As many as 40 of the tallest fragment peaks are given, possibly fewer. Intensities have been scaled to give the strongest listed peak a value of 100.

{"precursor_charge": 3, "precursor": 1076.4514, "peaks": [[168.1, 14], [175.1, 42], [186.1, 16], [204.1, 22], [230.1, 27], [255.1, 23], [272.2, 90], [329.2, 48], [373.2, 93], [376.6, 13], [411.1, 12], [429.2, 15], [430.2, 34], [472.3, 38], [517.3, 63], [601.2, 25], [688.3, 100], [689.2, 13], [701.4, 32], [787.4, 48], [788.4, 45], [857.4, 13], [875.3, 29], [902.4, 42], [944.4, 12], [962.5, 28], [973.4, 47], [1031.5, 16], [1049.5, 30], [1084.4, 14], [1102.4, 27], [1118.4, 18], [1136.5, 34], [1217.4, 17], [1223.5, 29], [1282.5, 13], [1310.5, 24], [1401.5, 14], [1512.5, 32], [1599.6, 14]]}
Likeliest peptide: (tmt)-VTSPSSSSSSSSSDSES(ph)DDEADVSEVTPR [tentative, 60%]; alternatively (tmt)-VTSPSSSSSSSSSDS(ph)ESDDEADVSEVTPR [speculative, 20%]; alternatively (tmt)-VTSPSSSSSSSSS(ph)DSESDDEADVSEVTPR [speculative, 10%]; alternatively (tmt)-VTSPSSSSSSSS(ph)SDSESDDEADVSEVTPR [speculative, 5%]
Matched peaks (top candidate): 175.1 y1, 255.1 y2-NH3, 272.2 y2, 329.2 b1, 373.2 y3, 430.2 b2, 472.3 y4, 517.3 b3, 601.2 y5, 688.3 y6, 689.2 y6 iso1, 701.4 b5, 787.4 y7, 857.4 b7-H2O, 875.3 b7, 902.4 y8, 944.4 b8-H2O, 962.5 b8, 973.4 y9, 1031.5 b9-H2O, 1049.5 b9, 1084.4 y10-H2O or y21-H3PO4^2, 1102.4 y10, 1118.4 b10-H2O, 1136.5 b10, 1217.4 y11, 1223.5 b11, 1282.5 a12, 1310.5 b12, 1401.5 y13-H3PO4, 1512.5 b14, 1599.6 b15

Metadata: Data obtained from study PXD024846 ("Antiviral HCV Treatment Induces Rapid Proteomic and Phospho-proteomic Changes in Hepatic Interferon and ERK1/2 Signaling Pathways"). The sample material stems from Homo sapiens. Sample conditions: material: liver biopsy; clinical group: chronic hepatitis C virus infection; treatment: before and after direct-acting antiviral therapy mixed in TMT plex. Data were collected on Orbitrap Fusion. Fragments were measured at unit resolution, so match them within 0.5 m/z.